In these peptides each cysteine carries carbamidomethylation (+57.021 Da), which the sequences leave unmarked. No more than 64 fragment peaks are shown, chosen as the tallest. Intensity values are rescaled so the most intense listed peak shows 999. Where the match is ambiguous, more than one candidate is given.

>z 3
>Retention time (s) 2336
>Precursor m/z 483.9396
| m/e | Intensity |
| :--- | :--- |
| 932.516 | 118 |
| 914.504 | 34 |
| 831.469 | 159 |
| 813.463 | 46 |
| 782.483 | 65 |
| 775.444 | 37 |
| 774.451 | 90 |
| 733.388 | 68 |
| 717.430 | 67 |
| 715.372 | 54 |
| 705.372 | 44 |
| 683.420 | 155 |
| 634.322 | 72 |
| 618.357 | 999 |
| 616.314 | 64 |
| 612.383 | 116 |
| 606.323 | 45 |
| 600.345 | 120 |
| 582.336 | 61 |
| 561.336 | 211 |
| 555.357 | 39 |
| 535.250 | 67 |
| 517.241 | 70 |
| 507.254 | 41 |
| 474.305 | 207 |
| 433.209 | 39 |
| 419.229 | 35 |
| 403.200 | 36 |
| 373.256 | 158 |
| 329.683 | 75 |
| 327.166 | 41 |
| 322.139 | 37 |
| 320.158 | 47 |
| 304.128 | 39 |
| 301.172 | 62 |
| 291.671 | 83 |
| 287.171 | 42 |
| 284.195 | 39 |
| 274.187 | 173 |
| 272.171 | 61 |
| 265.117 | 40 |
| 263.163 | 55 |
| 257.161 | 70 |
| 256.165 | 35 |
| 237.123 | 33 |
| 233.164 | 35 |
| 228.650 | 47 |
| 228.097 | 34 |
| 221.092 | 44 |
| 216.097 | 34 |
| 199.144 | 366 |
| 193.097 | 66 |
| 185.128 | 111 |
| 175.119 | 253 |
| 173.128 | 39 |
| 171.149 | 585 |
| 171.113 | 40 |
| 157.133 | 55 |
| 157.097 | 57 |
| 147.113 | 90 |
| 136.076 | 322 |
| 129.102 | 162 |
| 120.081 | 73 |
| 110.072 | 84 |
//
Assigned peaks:
- internal VG-CO, 129.102
- imm. Y, 136.076
- internal VG, 157.097
- a2, 171.149
- y1, 175.119
- internal GY-CO, 193.097
- b2, 199.144
- internal TGG, 216.097
- internal GY, 221.092
- y4-H2O 2+, 228.650
- internal YT-CO, 237.123
- internal VVG, 256.165
- y2-NH3, 257.161
- internal YT, 265.117
- y2, 274.187
- y6-NH3 2+, 301.172
- internal GYT-H2O, 304.128
- internal VGY, 320.158
- internal GYT, 322.139
- y3, 373.256
- internal VVGY, 419.229
- y4, 474.305
- y5, 561.336
- y6-H2O, 600.345
- y6, 618.357
- b8-H2O, 715.372
- y7, 717.430
- b8, 733.388
- y8, 774.451
- y9-H2O, 813.463
- y9, 831.469
- y10-H2O, 914.504
- y10, 932.516
Best match: VVVGYTGGVGSTVVR (confidence 0.99)
Monoisotopic mass: 1448.7987 Da | Error: -1.2 ppm | Intensity explained: 72% | Cleavages seen: 11 of 14 | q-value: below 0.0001

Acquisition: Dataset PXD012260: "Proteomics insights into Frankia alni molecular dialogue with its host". The sample derives from Frankia alni ACN14a. Enzyme used for proteolysis: trypsin. MS instrument: Q Exactive.